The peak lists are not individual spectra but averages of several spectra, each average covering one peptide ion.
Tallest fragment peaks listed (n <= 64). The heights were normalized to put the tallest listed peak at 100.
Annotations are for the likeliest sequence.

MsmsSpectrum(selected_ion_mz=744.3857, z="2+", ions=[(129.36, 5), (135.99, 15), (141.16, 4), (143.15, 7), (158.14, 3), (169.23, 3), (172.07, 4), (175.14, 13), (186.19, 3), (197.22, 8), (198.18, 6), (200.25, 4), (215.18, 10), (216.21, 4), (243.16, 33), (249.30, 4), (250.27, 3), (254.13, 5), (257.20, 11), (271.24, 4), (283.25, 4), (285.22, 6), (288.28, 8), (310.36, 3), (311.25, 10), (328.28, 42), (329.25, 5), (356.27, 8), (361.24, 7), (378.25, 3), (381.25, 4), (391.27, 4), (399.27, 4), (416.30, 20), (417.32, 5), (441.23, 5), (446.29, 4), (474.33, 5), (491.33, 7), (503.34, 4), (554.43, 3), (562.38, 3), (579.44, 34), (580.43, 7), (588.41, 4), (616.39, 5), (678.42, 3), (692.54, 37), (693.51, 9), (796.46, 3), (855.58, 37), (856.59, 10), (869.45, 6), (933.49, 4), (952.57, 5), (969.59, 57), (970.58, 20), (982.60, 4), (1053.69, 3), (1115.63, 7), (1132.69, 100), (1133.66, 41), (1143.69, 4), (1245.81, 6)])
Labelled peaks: 175.14 y1 | 288.28 y2 | 416.30 y3 | 579.44 y4 | 692.54 y5 | 855.58 y6 | 969.59 y7 | 1132.69 y8 | 1245.81 y9 | 186.19 b3 | 243.16 b4 | 356.27 b5 | 796.46 b8 | 271.24 y2-NH3 | 399.27 y3-NH3 | 562.38 y4-NH3 | 952.57 y7-NH3 | 1115.63 y8-NH3 | 616.39 b7-NH3 | 215.18 a4 | 328.28 a5 | 491.33 a6 | 417.32 y3 M+1 | 580.43 y4 M+1 | 693.51 y5 M+1 | 856.59 y6 M+1 | 970.58 y7 M+1 | 1133.66 y8 M+1
Best candidate: AGGGIYNYLYQLR
Posterior probability: 99%
Other candidates: -
Calculated monoisotopic mass: 1486.7569 Da
Bond coverage: 10 of 12
Residues whose order the peaks leave open: A1-G3

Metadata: The sample is from Zea mays. Fragmentation: HCD. MS2 resolution: low (0.5 m/z tolerance).